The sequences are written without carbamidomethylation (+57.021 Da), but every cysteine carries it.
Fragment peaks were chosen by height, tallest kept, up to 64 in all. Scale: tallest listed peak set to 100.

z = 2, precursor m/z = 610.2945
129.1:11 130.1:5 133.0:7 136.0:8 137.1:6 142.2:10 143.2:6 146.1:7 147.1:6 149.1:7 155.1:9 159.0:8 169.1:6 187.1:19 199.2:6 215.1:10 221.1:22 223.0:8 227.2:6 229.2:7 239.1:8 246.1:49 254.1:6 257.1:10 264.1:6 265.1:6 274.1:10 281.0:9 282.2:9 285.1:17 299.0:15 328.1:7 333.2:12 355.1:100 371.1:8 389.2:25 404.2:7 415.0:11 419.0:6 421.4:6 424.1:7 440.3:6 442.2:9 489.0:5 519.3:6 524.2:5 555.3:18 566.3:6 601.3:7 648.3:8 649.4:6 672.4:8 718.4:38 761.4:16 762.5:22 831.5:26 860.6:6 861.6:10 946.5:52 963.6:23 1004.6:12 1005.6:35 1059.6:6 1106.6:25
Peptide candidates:
1. CLDLYLCPR(+10) (0.99)
Mods: a heavy SILAC label on R9; Theoretical neutral mass: 1218.5765 Da; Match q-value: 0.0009; Protein match: Ribosome biogenesis protein BOP1 (BOP1, Q14137); Species: Homo sapiens; Order not shown by the fragments: P8-R9
Peaks accounted for: y2 282.2 | y3 442.2 | y4 555.3 | y5 718.4 | y6 831.5 | y7 946.5 | y8 1059.6 | b2 274.1 | b3 389.2 | b2-17 257.1 | b3-18 371.1 | b5-17 648.3 | a1 133.0 | a2 246.1 | precursor-18^2 601.3 | immonium Y 136.0

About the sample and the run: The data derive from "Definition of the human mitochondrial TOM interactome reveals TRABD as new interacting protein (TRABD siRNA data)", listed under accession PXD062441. The sample comes from Homo sapiens. Sample details: strain: HEK293 Flp-In T-REx; material: whole cell lysate; medium: SILAC DMEM high glucose with 10% dialyzed FBS; time: 72 h after siRNA transfection; silac mix: TRABD siRNA versus non-targeting siRNA. Proteolytic enzyme: trypsin. Run on Orbitrap Ascend, fragmented with HCD. Expect fragment mass errors of up to 0.5 m/z.